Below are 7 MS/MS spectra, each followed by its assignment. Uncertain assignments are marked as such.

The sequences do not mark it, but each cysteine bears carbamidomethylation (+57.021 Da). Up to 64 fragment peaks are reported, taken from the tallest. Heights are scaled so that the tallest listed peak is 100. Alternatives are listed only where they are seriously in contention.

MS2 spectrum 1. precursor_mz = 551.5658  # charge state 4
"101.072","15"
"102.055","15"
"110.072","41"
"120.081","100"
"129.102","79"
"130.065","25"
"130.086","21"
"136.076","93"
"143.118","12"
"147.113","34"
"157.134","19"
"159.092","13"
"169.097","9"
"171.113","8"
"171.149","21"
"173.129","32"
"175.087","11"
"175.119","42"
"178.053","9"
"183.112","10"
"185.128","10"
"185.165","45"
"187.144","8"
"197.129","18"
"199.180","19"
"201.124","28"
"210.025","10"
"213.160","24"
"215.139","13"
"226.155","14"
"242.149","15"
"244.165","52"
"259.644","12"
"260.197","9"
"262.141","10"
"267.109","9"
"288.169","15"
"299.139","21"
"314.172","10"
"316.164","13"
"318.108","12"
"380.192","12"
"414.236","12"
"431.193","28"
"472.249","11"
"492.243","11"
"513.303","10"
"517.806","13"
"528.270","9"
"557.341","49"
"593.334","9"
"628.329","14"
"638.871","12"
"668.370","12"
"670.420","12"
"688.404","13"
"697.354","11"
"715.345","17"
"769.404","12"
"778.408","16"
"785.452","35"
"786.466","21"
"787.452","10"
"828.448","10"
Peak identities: {"101.07": "Q immonium", "102.06": "E immonium", "110.07": "H immonium", "129.10": "y1-H2O", "130.09": "y1-NH3", "147.11": "y1", "169.10": "b2-NH3", "226.16": "y2-H2O", "244.17": "y2", "380.19": "internal IEH", "414.24": "b4", "513.30": "b5", "517.81": "y9++", "557.34": "y5", "628.33": "b6", "638.87": "y11++", "688.40": "y12++", "697.35": "b7-H2O", "828.45": "b8"}
Best hit: KGLDVDSLVIEHIQVNKAPK (0.90)

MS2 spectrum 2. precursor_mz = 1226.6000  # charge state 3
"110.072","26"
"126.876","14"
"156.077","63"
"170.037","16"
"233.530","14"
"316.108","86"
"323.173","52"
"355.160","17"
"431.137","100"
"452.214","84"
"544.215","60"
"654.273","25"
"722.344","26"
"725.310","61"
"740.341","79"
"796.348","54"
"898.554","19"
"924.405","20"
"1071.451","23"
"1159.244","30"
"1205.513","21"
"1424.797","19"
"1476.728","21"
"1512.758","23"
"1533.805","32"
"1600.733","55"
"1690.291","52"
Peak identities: {"110.07": "H immonium", "156.08": "y1", "316.11": "y2", "323.17": "internal PPQ", "355.16": "internal PQE", "431.14": "y3", "452.21": "internal PPQE", "544.22": "y4", "654.27": "b6", "725.31": "b7", "740.34": "y6", "796.35": "b8", "924.41": "b9", "1476.73": "y27++", "1600.73": "y15"}
Best hit: SDPPQEAAQFTSQVIILNHPGQISAGYSPVIDCH isolated at M+1 (0.90)

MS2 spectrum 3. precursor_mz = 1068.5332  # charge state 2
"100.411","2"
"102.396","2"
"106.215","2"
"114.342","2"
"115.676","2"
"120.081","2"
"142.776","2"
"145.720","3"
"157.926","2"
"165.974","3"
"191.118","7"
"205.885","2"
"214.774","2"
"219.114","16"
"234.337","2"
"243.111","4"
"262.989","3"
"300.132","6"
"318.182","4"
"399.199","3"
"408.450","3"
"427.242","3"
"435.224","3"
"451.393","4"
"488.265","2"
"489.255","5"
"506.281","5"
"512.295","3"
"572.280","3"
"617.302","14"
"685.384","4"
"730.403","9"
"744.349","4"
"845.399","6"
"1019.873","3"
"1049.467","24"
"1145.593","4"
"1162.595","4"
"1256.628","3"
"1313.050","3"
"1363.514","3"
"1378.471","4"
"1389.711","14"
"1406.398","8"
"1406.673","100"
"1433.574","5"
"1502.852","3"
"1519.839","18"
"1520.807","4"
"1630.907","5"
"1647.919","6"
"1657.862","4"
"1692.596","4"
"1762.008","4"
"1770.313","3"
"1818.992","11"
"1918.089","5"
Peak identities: {"120.08": "F immonium", "191.12": "a2", "219.11": "b2", "243.11": "internal NQ", "300.13": "internal GNQ", "318.18": "b3", "399.20": "internal VGNQ", "617.30": "b6", "1049.47": "y8", "1406.67": "y11"}
Best hit: AFVGNQLPFIGFTYYREN (0.90)

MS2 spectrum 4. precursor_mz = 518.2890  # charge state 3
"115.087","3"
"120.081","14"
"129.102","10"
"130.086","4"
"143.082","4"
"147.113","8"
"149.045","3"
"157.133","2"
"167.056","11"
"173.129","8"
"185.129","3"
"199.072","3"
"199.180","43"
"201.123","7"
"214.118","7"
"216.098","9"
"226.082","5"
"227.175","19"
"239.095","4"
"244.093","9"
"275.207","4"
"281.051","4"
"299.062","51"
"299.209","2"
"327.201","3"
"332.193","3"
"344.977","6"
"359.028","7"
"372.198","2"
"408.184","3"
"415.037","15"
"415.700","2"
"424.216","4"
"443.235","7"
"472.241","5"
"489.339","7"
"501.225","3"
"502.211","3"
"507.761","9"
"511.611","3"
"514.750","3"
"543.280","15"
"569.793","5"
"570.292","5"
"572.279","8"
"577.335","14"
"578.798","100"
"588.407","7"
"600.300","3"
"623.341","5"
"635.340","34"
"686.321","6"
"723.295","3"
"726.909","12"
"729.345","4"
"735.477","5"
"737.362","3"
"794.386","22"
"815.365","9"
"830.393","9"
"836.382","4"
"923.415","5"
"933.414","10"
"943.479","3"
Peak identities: {"129.10": "y1-H2O", "130.09": "y1-NH3", "147.11": "y1", "214.12": "internal AAA", "327.20": "internal LAAA", "415.70": "y6++", "472.24": "y7++", "507.76": "y8++", "543.28": "y9++", "569.79": "y10-H2O++", "570.29": "y10-H2O++ isotope", "578.80": "y10++", "600.30": "y4", "635.34": "y11++", "729.35": "y5", "830.39": "y6", "943.48": "y7"}
Best hit: [+42.0106]-KILAAALTECHRK (0.80) or K[+42.0106]ILAAALTECHRK (0.10)

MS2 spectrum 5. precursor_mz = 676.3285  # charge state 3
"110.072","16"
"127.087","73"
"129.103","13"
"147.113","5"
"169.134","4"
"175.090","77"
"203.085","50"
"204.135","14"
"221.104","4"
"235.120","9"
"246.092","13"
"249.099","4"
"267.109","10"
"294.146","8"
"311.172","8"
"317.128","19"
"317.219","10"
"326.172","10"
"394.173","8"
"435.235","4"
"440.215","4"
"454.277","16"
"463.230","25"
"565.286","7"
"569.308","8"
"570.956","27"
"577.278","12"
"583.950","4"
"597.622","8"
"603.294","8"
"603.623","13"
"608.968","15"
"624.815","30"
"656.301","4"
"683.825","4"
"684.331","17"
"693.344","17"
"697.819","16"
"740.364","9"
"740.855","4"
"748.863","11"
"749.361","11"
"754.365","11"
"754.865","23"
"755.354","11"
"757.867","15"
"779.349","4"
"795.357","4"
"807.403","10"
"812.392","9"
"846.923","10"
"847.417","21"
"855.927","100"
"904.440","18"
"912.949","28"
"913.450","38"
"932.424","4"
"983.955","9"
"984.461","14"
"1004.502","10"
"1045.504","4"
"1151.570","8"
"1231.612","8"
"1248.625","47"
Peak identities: {"110.07": "H immonium", "129.10": "y1-H2O", "147.11": "y1", "175.09": "a2", "203.09": "b2", "204.14": "y2", "235.12": "internal HP", "246.09": "internal MN", "249.10": "internal EH-H2O", "267.11": "internal EH", "311.17": "internal NPV", "317.13": "b3", "317.22": "y3", "326.17": "internal PVE", "440.22": "internal NPVE", "454.28": "y4", "463.23": "internal PVEH", "570.96": "y16+++", "608.97": "y17+++", "624.82": "y12++", "693.34": "y13++", "748.86": "y14-H2O++", "749.36": "y14-H2O++ isotope", "757.87": "y14++", "779.35": "b7", "807.40": "y15++", "846.92": "y16-H2O++", "847.42": "y16-NH3++", "855.93": "y16++", "904.44": "y17-NH3++", "912.95": "y17++", "913.45": "y17++ isotope", "932.42": "b18-NH3++", "1004.50": "y10", "1151.57": "y11", "1248.63": "y12"}
Best hit: AMNPVEHPFGGGNHQHIGK (0.99)

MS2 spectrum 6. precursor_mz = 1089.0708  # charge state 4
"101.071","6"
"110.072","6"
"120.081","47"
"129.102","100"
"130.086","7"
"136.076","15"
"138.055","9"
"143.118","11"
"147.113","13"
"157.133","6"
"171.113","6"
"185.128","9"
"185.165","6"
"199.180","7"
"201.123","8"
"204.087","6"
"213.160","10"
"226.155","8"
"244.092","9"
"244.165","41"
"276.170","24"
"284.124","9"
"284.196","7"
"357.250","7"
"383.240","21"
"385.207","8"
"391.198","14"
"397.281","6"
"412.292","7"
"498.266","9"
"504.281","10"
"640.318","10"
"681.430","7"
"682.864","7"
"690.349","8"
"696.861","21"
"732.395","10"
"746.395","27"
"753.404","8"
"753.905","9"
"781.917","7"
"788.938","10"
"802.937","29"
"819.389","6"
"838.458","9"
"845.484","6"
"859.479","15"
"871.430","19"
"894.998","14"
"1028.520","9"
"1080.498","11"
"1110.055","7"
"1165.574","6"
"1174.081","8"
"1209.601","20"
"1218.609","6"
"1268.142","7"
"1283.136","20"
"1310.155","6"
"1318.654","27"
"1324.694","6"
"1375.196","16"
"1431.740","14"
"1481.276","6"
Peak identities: {"101.07": "Q immonium", "110.07": "H immonium", "120.08": "F immonium", "136.08": "Y immonium", "143.12": "internal LG-CO", "157.13": "internal AL-CO", "171.11": "internal LG", "185.13": "internal AL", "185.17": "internal LV-CO", "201.12": "y2-H2O", "213.16": "internal LV", "244.09": "internal EN", "276.17": "b2", "284.20": "internal ALV", "385.21": "y10+++", "391.20": "b3", "397.28": "internal ALVL", "412.29": "internal KALV", "504.28": "b4", "640.32": "b11++", "690.35": "b6", "696.86": "b12++", "746.40": "b13++", "802.94": "b14++", "819.39": "b7", "859.48": "b15++", "895.00": "b16++", "1028.52": "y17++", "1080.50": "b9", "1110.06": "y18++", "1165.57": "y19-NH3++", "1174.08": "y19++", "1209.60": "y20++", "1283.14": "y21++", "1310.16": "y22-NH3++", "1318.65": "y22++", "1375.20": "y23++", "1431.74": "y24++", "1481.28": "y25++"}
Best hit: FKDLGEENFKALVLIAFAQYLQQCPFEDHVKLVNEVT (0.90)

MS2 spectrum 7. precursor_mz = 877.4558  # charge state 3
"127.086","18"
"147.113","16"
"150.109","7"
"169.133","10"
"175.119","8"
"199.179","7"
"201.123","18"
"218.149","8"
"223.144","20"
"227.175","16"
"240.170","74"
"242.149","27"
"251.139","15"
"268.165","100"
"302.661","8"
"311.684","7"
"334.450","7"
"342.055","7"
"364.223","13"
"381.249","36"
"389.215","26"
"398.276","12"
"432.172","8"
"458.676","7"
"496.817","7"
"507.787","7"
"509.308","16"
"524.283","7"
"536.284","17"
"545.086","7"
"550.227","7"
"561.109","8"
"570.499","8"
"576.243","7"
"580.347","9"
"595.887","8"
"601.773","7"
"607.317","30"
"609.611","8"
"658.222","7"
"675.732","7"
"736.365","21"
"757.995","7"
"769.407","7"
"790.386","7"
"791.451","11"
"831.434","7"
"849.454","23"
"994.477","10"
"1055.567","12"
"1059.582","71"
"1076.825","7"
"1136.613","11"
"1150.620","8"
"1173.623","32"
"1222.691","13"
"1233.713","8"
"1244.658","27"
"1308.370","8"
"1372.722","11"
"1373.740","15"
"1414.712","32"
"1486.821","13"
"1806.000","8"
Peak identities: {"147.11": "y1", "201.12": "y2-NH3", "218.15": "y2", "389.22": "y4", "536.28": "y5", "607.32": "y6", "736.37": "y7", "831.43": "y8-H2O", "849.45": "y8", "1059.58": "y10", "1173.62": "y11", "1244.66": "y12", "1372.72": "y13"}
Best hit: KMQGTLEDQ[+0.9840]IIQANPLLEAFGNAK (0.45) or KMQ[+0.9840]GTLEDQIIQANPLLEAFGNAK (0.35)

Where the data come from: Source species: Homo sapiens. Fragmentation was carried out by HCD.